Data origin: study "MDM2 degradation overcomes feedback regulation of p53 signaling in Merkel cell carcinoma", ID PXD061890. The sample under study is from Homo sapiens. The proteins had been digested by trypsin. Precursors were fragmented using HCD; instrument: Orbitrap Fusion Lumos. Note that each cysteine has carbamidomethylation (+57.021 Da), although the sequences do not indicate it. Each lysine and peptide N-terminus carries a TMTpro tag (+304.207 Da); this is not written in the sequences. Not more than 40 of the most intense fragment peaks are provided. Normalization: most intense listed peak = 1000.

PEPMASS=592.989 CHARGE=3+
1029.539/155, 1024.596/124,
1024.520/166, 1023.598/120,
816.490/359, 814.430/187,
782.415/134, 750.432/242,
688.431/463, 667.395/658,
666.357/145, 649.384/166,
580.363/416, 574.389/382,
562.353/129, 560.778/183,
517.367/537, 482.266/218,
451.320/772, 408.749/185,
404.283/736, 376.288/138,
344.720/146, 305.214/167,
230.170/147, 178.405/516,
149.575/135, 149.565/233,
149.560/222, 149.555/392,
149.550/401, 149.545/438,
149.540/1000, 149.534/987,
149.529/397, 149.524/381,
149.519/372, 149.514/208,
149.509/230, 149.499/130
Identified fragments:
- 451.320: y1
- 404.283: b1
- 667.395: y3
- 517.367: b2
- 688.431: b4
- 580.363: y2
- 574.389: b3
- 816.490: b5
- 750.432: y4-CH4SO
- 814.430: y4
- 305.214: whole tag
- 649.384: y3-H2O
- 376.288: a1
- 562.353: y2-H2O
Peptide call: VLGNQM(+15.99)M(+15.99)SEK
P(correct): 0.99
Modifications: oxidation on M6 and oxidation on M7
Formula: C62[13C]14H131N15[15N]4O24S2
Theoretical neutral mass: 1775.9407 Da
Share of listed intensity explained: 41%
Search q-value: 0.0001
Protein: Rho GTPase-activating protein 19 (ARHGAP19, Q14CB8)
Residues: 431-440
Protein's organism: Homo sapiens
Order not shown by the fragments: none